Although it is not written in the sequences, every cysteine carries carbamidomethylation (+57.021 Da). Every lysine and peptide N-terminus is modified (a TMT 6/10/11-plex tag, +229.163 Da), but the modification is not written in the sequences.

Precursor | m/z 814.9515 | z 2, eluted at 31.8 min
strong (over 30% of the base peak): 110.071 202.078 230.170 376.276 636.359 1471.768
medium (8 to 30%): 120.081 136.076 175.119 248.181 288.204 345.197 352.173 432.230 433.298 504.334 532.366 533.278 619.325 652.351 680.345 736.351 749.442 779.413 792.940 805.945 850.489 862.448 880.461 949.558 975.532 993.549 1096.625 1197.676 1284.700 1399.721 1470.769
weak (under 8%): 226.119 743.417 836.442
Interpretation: DSTFVTIPGLHGR (0.99)
Elemental formula: C70[13C]4H118N19[15N]O21; Theoretical neutral mass: 1627.8885 Da; Precursor error: -0.0 ppm; Intensity explained: 60%; Protein match: Cell division protein FtsA (ftsA, A0A411DSB3)
Annotated peaks: Imm-H 110.071; Imm-F 120.081; y1 175.119; whole tag 230.170; b1 345.197; y3-NH3 352.173; b2 432.230; b3 533.278; y6-NH3 619.325; y6 636.359; a4 652.351; b4 680.345; y7 749.442; b5 779.413; p-H2O²⁺ 805.945; y8 850.489; b6-H2O 862.448; b6 880.461; y9 949.558; b7-H2O 975.532; b7 993.549; y10 1096.625; y11 1197.676; y12 1284.700

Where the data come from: Taxonomy: Chryseobacterium sp. P567. Conditions of this sample: strain: WX1; material: cells; time: 24 h; medium: doxycycline degradation medium. Proteins were subjected to digestion with trypsin. Peptides were fragmented with HCD and the spectra were recorded on Orbitrap Exploris 480.